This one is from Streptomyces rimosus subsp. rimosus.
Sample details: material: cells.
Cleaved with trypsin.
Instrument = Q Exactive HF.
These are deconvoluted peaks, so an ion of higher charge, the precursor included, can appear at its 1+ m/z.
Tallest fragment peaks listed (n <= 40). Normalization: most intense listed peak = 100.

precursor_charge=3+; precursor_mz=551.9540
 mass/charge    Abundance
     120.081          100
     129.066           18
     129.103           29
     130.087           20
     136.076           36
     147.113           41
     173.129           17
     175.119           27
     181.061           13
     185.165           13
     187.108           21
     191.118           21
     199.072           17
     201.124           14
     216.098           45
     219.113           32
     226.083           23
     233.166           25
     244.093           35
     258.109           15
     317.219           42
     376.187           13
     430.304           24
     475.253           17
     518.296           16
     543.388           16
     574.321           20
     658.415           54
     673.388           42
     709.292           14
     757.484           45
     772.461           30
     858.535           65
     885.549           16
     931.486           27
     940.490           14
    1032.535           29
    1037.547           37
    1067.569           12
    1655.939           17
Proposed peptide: LFDVFTGEQVGEGKK
Chance of being right: 90%
PTMs: none
Elemental formula: C75H116N18O24
Monoisotopic mass: 1652.8410 Da
Precursor error: -0.5 ppm
Share of listed intensity explained: 34%
Bonds covered: 6 of 14
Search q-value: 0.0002
From protein: Phenylalanine--tRNA ligase beta subunit (pheT, A0ABY3ZAC5)
Position in protein: 786-800
Taxon: Streptomyces rimosus
Fragment ions: [(147.113, "y1 +K"), (518.296, "y5"), (931.486, "y9"), (1032.535, "y10 +T"), (376.187, "b3 +LFD"), (475.253, "b4 +V"), (129.103, "y1-H2O"), (130.087, "y1-NH3"), (233.166, "a2"), (226.083, "GEG-H2O internal"), (244.093, "GEG internal"), (120.081, "F immonium")]